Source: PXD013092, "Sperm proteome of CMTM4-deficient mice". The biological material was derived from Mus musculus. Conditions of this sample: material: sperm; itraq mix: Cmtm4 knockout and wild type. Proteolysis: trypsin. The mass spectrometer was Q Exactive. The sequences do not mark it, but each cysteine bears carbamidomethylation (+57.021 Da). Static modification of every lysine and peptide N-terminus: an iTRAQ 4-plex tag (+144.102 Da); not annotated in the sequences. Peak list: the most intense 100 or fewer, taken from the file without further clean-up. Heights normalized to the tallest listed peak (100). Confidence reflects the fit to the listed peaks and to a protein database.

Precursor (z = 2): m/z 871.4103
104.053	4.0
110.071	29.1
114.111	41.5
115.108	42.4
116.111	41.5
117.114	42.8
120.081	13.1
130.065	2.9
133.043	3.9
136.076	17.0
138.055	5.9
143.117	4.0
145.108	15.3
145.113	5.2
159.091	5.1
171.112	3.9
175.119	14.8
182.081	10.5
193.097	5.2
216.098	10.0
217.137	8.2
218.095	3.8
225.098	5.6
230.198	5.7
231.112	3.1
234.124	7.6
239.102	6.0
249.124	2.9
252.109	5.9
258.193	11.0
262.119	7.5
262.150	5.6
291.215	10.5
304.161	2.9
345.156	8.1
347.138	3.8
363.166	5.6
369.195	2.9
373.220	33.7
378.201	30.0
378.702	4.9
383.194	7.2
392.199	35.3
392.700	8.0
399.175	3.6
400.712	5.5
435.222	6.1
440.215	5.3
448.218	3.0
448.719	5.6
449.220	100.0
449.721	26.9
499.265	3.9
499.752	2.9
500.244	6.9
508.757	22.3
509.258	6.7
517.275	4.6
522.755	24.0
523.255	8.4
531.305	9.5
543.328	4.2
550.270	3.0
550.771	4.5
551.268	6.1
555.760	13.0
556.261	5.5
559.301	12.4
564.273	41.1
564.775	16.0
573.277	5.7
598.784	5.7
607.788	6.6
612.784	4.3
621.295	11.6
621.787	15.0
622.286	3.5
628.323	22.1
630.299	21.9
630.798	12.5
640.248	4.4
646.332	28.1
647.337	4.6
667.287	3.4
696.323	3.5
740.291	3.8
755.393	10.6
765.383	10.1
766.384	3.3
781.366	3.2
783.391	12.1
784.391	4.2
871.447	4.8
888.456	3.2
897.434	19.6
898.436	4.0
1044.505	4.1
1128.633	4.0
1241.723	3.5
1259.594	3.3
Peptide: LDWSHNFTNMLGY, probability 99%
PTMs: only the fixed ones | Calculated mass: 1740.8052 Da | Precursor mass error: +0.5 ppm | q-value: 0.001 | Precursor neutral mass: 1740.806 Da | Peptide ends: one end was not made by the enzyme | Stretches of unproven order: M10-L11
Ion assignments: 182.081 y1, 239.102 y2, 258.193 b1, 373.220 b2, 559.301 b3, 646.332 b4, 783.391 b5, 897.434 b6, 449.220 b6 2+, 1044.505 b7, 522.755 b7 2+, 573.277 b8 2+, 1259.594 b9, 630.299 b9 2+, 628.323 b4-H2O, 765.383 b5-H2O, 440.215 b6-H2O 2+, 564.273 b8-H2O 2+, 621.295 b9-H2O 2+, 621.787 b9-NH3 2+, 230.198 a1, 531.305 a3, 755.393 a5, 143.117 int. LG-CO, 171.112 int. LG, 216.098 int. TN, 225.098 int. SH, 231.112 int. FT-H2O, 234.124 int. NF-CO, 249.124 int. FT, 252.109 int. HN, 262.119 int. NF, 345.156 int. NFT-H2O, 347.138 int. TNM, 363.166 int. NFT, 399.175 int. HNF, 104.053 M immonium, 110.071 H immonium, 120.081 F immonium, 136.076 Y immonium, 159.091 W immonium, 145.108 whole tag, 114.111 reporter, 115.108 reporter, 116.111 reporter, 117.114 reporter, 449.721 b6 2+ isotope, 523.255 b7 2+ isotope, 564.775 b8-H2O 2+ isotope, 622.286 b9-NH3 2+ isotope, 630.798 b9 2+ isotope, 647.337 b4 isotope, 766.384 b5-H2O isotope, 784.391 b5 isotope, 898.436 b6 isotope